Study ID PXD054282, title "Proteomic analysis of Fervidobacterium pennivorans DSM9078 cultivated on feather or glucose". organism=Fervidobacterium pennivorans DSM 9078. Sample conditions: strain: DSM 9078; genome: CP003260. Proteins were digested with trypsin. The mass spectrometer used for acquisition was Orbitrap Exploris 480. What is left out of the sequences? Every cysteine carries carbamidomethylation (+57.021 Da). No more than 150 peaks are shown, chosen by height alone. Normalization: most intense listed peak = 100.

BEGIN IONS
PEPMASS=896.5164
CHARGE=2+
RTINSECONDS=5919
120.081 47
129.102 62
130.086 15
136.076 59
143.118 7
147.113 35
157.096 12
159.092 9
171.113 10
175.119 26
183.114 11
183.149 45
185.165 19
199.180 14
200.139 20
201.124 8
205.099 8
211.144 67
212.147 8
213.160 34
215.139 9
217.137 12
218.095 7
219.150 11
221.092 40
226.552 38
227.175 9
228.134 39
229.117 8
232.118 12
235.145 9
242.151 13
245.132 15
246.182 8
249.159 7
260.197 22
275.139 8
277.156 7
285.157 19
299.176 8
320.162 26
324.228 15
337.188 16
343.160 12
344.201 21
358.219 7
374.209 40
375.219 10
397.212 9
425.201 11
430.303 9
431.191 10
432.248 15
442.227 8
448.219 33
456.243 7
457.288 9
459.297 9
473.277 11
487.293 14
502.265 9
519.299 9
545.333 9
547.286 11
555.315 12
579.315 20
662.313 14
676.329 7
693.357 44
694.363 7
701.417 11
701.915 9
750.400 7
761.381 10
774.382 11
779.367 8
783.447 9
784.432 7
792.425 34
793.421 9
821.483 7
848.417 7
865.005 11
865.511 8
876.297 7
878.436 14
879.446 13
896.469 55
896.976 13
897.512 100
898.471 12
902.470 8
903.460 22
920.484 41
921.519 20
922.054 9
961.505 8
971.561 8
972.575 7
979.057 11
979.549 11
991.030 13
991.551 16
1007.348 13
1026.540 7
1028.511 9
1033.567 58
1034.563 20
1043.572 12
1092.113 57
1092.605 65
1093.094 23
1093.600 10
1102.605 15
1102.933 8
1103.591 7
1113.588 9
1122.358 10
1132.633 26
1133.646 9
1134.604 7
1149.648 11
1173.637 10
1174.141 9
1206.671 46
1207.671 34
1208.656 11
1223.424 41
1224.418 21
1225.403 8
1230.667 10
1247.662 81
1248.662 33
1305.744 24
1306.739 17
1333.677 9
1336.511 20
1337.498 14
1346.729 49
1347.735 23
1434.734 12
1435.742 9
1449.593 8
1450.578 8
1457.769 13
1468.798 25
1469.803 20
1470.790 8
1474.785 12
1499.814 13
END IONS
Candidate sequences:
* IPIYVGGTGLYIDALVK 0.99
PTMs: none
Chemical formula: C86H138N18O23
Calculated monoisotopic mass: 1791.0182 Da
Precursor mass error: +0.0 ppm
Share of listed intensity explained: 24%
Backbone bonds with an ion: 11 of 16
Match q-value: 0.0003
Protein match: tRNA dimethylallyltransferase (miaA, H9UBJ9)
Organism: Fervidobacterium pennivorans
Neutral mass: 1791.018 Da
Annotated peaks:
129.102  y1-18
130.086  y1-17
136.076  immonium Y
147.113  y1
183.149  a2
211.144  b2
212.147  b2 isotope
246.182  y2
324.228  b3
374.209  int PIY
430.303  y4
459.297  a4
473.277  int PIYV
487.293  b4
545.333  y5
783.447  b8-18
821.483  y7
971.561  b10
1132.633  y11-17
1133.646  y11-17 isotope
1134.604  b11
1149.648  y11
1206.671  y12
1207.671  y12 isotope
1305.744  y13
1306.739  y13 isotope
1468.798  y14
1469.803  y14 isotope
Likely interfering peptide: YGVQVDVIQVNFGDIK, charge 2, m/z 897.48; its peaks: b2 221.092, y2 260.197, b3 320.162, y4 432.248, b4 448.219, b5 547.286, y5 579.315, b6 662.313, y6 693.357, b7 761.381, y7 792.425, y8 920.484, y9 1033.567, y11 1247.662, y12 1346.729, y13 1474.785